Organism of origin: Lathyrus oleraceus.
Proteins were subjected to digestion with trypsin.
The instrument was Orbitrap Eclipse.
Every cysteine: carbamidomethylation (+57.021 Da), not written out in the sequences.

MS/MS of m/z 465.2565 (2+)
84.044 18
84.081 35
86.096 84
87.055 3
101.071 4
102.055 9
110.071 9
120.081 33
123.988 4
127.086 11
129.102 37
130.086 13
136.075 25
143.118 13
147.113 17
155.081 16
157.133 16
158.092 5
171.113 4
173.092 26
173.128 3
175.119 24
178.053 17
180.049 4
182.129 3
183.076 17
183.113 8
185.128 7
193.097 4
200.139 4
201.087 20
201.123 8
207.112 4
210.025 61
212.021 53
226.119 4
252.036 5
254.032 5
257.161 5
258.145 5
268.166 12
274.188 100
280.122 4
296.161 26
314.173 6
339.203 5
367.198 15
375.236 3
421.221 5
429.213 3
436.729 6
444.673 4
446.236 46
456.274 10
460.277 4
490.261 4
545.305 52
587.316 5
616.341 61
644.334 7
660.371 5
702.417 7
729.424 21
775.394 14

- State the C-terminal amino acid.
  Arginine, written R.

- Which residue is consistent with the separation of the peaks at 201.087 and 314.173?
  The match is leucine or isoleucine (L/I): gap 113.086, residue mass 113.084.

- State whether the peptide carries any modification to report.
  No.

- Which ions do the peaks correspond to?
  84.044 is imm(E-H2O) | 86.096 is imm(L/I) | 102.055 is a1 | 143.118 is internal AV-CO | 157.133 is internal AL-CO | 158.092 is y1-NH3 | 171.113 is internal AV | 173.092 is a2 | 175.119 is y1 | 183.076 is b2-H2O | 185.128 is internal AL | 201.087 is b2 | 257.161 is y2-NH3 | 274.188 is y2 | 296.161 is b3-H2O | 314.173 is b3 | 367.198 is b4-H2O | 429.213 is y4-NH3 | 446.236 is y4 | 545.305 is y5 | 616.341 is y6 | 729.424 is y7

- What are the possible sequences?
    EALAVGDVR 99%

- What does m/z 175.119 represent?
  m/z 175.119 is assigned as y1, that is, the last residue (R), charge 1+.